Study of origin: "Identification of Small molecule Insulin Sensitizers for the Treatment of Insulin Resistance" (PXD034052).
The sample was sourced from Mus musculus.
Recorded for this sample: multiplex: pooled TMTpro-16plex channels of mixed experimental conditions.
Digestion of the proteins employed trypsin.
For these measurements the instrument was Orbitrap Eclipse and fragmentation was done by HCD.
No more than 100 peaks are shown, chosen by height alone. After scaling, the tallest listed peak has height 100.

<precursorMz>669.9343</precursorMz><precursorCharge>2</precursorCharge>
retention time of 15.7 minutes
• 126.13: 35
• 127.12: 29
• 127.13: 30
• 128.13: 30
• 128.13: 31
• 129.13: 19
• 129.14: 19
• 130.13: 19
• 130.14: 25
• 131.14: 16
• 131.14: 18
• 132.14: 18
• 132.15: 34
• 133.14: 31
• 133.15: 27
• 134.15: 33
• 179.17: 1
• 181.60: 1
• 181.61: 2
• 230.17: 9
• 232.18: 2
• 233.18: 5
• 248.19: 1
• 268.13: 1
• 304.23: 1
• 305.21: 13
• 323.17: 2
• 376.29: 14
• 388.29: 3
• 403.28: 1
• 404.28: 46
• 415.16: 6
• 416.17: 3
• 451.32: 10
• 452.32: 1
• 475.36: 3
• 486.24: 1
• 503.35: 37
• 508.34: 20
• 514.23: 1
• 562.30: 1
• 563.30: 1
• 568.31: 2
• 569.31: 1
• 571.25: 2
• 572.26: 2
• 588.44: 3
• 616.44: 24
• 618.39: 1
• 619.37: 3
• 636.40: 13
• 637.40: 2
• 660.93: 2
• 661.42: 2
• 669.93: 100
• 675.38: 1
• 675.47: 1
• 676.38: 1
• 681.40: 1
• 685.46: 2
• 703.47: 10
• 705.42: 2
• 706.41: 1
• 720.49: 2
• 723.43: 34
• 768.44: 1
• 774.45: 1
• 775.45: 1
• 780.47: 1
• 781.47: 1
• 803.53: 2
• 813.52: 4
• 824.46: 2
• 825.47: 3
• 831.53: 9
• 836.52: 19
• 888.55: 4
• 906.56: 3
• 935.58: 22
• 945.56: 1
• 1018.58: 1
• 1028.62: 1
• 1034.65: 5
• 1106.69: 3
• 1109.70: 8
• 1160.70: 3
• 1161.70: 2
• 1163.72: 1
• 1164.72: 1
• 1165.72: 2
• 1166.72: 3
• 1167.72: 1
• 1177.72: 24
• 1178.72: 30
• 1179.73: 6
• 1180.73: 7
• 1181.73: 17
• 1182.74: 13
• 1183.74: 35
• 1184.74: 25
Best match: [TMTpro]-VVISQGK[TMTpro]
Estimated confidence: 99%
PTMs: a TMTpro tag on the N-terminus and a TMTpro tag on K7; Error: +0.9 ppm; Bonds covered: 6 of 6; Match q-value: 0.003; Neutral mass: 1337.854 Da
Interpreted peaks: 451.32 y1 | 508.34 y2 | 636.40 y3 | 723.43 y4 | 836.52 y5 | 935.58 y6 | 404.28 b1 | 503.35 b2 | 616.44 b3 | 703.47 b4 | 831.53 b5 | 888.55 b6 | 618.39 y3-H2O | 619.37 y3-NH3 | 705.42 y4-H2O | 685.46 b4-H2O | 813.52 b5-H2O | 376.29 a1 | 475.36 a2 | 588.44 a3 | 675.47 a4 | 803.53 a5 | 660.93 precursor-H2O++ | 661.42 precursor-NH3++ | 669.93 precursor++ | 305.21 tag ion | 126.13 tag reporter | 127.12 tag reporter | 127.13 tag reporter | 128.13 tag reporter | 128.13 tag reporter | 129.13 tag reporter | 129.14 tag reporter | 130.13 tag reporter | 130.14 tag reporter | 131.14 tag reporter | 131.14 tag reporter | 132.14 tag reporter | 132.15 tag reporter | 133.14 tag reporter | 133.15 tag reporter | 134.15 tag reporter | 452.32 y1 isotope | 637.40 y3 isotope